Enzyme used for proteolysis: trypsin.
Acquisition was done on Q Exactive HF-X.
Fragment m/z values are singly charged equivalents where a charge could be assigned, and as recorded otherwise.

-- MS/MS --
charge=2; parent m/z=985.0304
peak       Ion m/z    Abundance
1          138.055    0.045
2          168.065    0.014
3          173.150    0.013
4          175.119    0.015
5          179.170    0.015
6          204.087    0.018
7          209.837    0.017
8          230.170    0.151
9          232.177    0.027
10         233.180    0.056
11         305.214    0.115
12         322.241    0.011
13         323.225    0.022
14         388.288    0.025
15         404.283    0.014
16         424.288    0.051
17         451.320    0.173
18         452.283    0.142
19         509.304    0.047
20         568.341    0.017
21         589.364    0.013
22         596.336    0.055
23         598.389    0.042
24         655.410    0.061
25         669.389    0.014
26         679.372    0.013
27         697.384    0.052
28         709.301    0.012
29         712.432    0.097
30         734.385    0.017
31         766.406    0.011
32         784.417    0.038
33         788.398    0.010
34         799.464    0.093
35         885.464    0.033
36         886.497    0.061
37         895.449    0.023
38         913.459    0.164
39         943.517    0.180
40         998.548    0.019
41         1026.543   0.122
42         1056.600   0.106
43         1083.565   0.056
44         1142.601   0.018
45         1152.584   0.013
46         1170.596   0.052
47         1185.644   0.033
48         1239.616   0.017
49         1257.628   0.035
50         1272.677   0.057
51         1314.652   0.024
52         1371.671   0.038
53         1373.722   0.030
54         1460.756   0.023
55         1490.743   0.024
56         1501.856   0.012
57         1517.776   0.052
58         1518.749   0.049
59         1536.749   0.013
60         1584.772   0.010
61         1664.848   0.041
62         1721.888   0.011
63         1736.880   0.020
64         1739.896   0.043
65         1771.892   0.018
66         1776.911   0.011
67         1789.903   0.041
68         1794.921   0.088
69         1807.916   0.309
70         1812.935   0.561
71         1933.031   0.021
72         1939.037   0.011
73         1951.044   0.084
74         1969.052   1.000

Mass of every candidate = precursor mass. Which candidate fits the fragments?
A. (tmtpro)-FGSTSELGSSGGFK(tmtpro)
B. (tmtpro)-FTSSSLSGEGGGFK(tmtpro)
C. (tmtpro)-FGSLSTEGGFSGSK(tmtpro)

(tmtpro)-FGSTSELGSSGGFK(tmtpro), choice A. The b and y ion matches total 26 for A, 10 for B and 12 for C.

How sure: secure
Marked peaks:
451.320  y1
598.389  y2
655.410  y3
712.432  y4
799.464  y5
886.497  y6
943.517  y7
1056.600  y8
1185.644  y9
1272.677  y10
1373.722  y11
1460.756  y12
1517.776  y13
452.283  b1
509.304  b2
596.336  b3
697.384  b4
784.417  b5
913.459  b6
1026.543  b7
1083.565  b8
1170.596  b9
1257.628  b10
1314.652  b11
1371.671  b12
1518.749  b13
679.372  b4-18
766.406  b5-18
895.449  b6-18
1152.584  b9-18
1239.616  b10-18
424.288  a1
568.341  a3
669.389  a4
885.464  a6
998.548  a7
1142.601  a9
1490.743  a13
1969.052  precursor
305.214  intact tag